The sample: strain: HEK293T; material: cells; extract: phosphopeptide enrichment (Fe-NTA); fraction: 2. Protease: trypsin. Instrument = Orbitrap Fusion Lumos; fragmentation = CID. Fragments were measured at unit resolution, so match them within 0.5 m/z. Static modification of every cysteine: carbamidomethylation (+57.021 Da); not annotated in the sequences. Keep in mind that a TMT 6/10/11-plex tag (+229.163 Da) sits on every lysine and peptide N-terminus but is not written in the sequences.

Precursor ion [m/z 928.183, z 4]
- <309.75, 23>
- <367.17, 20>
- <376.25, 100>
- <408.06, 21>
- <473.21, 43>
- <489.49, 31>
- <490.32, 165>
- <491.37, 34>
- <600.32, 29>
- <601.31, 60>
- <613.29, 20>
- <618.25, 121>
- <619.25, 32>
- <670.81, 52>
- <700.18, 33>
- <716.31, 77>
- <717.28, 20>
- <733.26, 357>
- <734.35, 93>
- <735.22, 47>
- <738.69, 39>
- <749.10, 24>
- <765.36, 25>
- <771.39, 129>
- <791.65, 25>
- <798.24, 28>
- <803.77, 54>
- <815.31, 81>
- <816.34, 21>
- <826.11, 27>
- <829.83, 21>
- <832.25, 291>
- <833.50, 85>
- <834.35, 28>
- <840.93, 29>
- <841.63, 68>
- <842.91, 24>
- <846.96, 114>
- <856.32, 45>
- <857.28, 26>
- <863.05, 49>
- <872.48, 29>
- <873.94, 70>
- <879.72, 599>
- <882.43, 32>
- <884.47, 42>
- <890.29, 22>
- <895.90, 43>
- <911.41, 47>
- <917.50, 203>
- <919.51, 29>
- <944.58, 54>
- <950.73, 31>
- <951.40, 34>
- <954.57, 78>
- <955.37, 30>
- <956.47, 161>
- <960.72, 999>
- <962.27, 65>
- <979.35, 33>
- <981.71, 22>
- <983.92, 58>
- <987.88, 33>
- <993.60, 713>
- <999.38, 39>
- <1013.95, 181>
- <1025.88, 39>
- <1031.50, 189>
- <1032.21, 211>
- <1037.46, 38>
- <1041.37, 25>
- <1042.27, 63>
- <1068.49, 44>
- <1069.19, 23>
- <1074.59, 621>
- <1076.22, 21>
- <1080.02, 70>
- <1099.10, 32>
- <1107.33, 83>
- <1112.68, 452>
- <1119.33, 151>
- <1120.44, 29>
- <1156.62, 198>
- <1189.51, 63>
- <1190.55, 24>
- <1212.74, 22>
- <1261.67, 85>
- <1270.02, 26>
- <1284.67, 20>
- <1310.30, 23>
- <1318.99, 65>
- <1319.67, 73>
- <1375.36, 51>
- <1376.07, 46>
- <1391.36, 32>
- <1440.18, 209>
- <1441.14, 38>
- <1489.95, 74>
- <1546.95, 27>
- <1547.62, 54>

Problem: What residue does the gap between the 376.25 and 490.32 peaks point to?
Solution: Here the gap is 114.07, a match for asparagine (N) with its residue mass of 114.04.

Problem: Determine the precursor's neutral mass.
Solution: Evaluating 4 × (m/z − 1.00728) gives 3708.703 Da.

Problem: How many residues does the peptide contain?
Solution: 27 residues long.

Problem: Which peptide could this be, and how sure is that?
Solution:
1. REREES(ph)EDELEEANGNNPIDIEVDQNK | secure, 99%

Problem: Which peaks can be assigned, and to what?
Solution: 376.25 y1; 490.32 y2; 491.37 y2 M+1; 600.32 y3-H2O; 618.25 y3; 619.25 y3 M+1; 733.26 y4; 734.35 y4 M+1; 815.31 y5-NH3; 816.34 y5-NH3 M+1; 832.25 y5; 842.91 y13++; 846.96 b20-H3PO4+++; 879.72 b20+++; 956.47 b13++; 1031.50 b24+++; 1074.59 y7; 1107.33 b17-H3PO4++; 1189.51 y8; 1190.55 y8 M+1; 1284.67 y9-H2O